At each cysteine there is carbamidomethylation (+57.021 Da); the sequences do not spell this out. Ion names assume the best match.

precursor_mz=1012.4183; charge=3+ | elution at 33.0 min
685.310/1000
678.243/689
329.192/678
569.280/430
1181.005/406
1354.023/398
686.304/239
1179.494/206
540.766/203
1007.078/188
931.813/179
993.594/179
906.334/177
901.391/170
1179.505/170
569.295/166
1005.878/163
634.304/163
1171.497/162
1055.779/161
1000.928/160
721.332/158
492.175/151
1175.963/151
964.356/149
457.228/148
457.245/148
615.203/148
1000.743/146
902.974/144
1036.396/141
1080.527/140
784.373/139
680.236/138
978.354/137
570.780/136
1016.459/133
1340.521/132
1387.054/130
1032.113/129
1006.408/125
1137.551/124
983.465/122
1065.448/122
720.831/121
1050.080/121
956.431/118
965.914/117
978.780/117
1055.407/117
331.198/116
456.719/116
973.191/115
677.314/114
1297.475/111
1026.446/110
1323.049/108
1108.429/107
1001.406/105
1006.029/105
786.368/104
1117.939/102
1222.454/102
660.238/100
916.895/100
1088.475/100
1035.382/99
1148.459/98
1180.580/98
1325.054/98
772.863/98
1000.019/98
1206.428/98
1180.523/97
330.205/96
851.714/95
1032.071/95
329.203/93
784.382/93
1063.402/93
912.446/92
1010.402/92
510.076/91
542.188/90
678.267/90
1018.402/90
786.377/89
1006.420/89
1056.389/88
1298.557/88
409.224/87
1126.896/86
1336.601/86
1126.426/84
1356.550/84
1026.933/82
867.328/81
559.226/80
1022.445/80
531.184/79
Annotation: 329.19 is y(3) +PGR, 685.31 is y(5) +Y[Phospho]L, 784.37 is y(6) +V, 912.45 is y(7) +Q, 456.72 is y(7)++, 983.47 is y(8) +A, 1080.53 is y(9) +P, 540.77 is y(9)++, 1137.55 is y(10) +G, 569.28 is y(10)++, 677.31 is y(12)++ +SE, 720.83 is y(13)++ +S, 1000.93 is y(19)++, 1065.45 is y(20)++ +E, 1179.51 is y(22)++ +PM, 1323.05 is y(25)++ +TGE, 492.18 is b(4), 678.24 is b(6) +GE, 906.33 is b(8) +PM, 1035.38 is b(9) +E, 1336.60 is y(12)-NH3, 531.18 is b(5)-H2O, 660.24 is b(6)-H2O, 1006.41 is p-H2O+++, 721.33 is y(13)++ isotope
Top candidate: TCETGEPMEAESGDTSSEGPAQVY[Phospho]LPGR
ID confidence: 99%
Close rivals: none in contention
Modified residues: phosphorylation on Y24 | Monoisotopic mass: 3034.2209 Da | Precursor mass error: +4.0 ppm | Backbone bonds with an ion: 14 of 27 | Order not shown by the fragments: T1-E3, G5-E6, P7-M8, A10-T15, S17-E18, Y24-L25, P26-R28

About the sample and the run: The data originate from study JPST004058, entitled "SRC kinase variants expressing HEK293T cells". Sample source (organism): Homo sapiens. Sample details: strain: HEK293T; material: cell lysate; extract: TiO2 phosphopeptide enrichment. Proteins were subjected to digestion with trypsin.